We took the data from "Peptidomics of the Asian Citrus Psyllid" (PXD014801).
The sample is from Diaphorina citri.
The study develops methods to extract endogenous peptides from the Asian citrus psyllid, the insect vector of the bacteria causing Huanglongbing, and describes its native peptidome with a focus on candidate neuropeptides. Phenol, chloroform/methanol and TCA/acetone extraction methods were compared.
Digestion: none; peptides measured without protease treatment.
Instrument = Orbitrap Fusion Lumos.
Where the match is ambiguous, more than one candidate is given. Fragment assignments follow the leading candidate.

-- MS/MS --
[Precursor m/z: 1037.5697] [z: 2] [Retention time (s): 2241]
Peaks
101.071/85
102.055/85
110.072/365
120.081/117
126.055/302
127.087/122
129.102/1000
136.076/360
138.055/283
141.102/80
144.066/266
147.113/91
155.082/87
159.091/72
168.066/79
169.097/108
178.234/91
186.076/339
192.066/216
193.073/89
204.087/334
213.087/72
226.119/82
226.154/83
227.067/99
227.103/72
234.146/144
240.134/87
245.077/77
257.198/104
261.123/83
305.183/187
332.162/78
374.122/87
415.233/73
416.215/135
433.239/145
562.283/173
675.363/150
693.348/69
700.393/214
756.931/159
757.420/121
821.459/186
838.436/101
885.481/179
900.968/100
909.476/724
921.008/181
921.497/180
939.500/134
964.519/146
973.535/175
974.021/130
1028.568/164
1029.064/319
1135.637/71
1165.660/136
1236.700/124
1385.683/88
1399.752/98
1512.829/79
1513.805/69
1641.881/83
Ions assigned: 147.113 (y1+), 234.146 (y2+), 305.183 (y3+), 433.239 (y4+), 562.283 (y5+), 675.363 (y6+), 838.436 (y7+), 909.476 (y8+), 1135.637 (y10+), 973.535 (y17++), 257.198 (b2+), 939.500 (b8+), 1165.660 (b10+), 1236.700 (b11+), 1399.752 (b12+), 700.393 (b12++), 1512.829 (b13+), 756.931 (b13++), 1641.881 (b14+), 821.459 (b14++), 885.481 (b15++), 921.008 (b16++), 964.519 (b17++), 129.102 (y1-H2O+), 415.233 (y4-H2O+), 416.215 (y4-NH3+), 900.968 (y16-NH3++), 921.497 (b8-H2O+), 1028.568 (precursor-H2O++), 1029.064 (precursor-NH3++), 226.119 (PQ internal), 226.154 (KP internal), 101.071 (Imm-Q), 102.055 (Imm-E), 136.076 (Imm-Y)
Top hit: KKPQERGDLIAYLEQASK 99%
Formula: C91H152N26O29; Precursor error: +1.4 ppm; Explained intensity: 61%; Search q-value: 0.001; From protein: Cytochrome c (LOC103507048, A0A1S3CX88); Species: Diaphorina citri; Order not fixed by the main ion series: P3-D8